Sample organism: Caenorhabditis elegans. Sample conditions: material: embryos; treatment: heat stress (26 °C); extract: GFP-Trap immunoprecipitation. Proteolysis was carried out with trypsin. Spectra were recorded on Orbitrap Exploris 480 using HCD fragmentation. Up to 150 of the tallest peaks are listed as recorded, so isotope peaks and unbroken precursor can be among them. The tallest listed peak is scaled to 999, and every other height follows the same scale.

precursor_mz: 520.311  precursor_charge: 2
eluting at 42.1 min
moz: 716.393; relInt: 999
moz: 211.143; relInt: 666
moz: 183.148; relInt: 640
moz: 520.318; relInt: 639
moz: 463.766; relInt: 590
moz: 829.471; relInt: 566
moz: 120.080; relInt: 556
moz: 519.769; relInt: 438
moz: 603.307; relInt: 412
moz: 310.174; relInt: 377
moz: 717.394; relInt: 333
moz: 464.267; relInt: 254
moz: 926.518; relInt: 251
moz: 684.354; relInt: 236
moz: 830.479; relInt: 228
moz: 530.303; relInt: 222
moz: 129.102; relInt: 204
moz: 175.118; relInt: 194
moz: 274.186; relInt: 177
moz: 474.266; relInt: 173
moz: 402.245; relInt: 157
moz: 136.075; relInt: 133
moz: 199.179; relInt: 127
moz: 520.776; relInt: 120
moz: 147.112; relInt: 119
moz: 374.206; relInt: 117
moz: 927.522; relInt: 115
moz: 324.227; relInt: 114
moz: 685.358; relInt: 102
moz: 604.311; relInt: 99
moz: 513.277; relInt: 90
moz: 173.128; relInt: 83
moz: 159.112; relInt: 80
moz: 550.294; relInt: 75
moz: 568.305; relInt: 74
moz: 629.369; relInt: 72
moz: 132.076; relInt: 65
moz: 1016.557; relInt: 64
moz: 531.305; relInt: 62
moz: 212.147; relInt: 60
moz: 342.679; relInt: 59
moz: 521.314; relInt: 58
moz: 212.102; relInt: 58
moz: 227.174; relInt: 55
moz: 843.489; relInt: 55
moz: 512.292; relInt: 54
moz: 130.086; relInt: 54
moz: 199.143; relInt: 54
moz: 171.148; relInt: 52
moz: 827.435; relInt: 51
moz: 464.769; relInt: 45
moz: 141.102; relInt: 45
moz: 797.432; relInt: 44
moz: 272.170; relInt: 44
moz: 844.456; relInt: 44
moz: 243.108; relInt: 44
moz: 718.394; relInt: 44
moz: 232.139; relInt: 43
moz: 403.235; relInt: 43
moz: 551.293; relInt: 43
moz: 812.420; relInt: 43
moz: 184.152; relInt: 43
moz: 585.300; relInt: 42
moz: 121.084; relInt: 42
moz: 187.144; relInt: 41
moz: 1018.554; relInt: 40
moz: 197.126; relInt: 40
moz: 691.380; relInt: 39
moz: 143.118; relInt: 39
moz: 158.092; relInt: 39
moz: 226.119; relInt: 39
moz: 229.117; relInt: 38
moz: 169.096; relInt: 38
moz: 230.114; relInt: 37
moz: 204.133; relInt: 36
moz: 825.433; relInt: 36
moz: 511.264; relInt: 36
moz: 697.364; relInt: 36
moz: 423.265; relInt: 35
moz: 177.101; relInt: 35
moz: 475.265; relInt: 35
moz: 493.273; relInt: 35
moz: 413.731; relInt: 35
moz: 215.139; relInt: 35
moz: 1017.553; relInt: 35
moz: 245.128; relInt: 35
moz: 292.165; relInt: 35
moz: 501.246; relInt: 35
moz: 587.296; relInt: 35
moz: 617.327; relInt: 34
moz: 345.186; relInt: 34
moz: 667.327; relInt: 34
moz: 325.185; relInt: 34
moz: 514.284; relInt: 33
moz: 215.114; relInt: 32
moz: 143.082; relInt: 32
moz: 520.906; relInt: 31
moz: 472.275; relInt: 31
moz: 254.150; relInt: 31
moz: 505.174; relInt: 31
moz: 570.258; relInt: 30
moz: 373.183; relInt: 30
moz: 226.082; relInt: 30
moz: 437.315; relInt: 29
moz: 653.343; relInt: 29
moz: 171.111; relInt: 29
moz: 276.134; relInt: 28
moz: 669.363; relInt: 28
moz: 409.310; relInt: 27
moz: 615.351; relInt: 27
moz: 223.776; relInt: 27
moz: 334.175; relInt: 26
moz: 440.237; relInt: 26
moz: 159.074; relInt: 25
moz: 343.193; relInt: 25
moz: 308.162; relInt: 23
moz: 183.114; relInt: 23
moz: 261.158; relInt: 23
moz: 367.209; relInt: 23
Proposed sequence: LPLLEAEVR [99%]
Modifications: none | Monoisotopic mass: 1038.6073 Da | Explained intensity: 49% | Backbone bonds with an ion: 7 of 8 | Taxon: Caenorhabditis elegans | Precursor neutral mass: 1038.607 Da
Labelled peaks: y1-NH3 = 158.092; y1 = 175.118; a2 = 183.148; a2 13C = 184.152; int LL-CO = 199.179; b2 = 211.143; b2 13C = 212.147; int LL = 227.174; int EV = 229.117; y2 = 274.186; b3 = 324.227; b4 = 437.315; y8^2 = 463.766; y8^2 13C = 464.267; y8^2 13C2 = 464.769; y4 = 474.266; y4 13C = 475.265; y5-H2O = 585.300; y5 = 603.307; y5 13C = 604.311; y6 = 716.393; y6 13C = 717.394; y6 13C2 = 718.394; y7 = 829.471; y7 13C = 830.479; y8 = 926.518; y8 13C = 927.522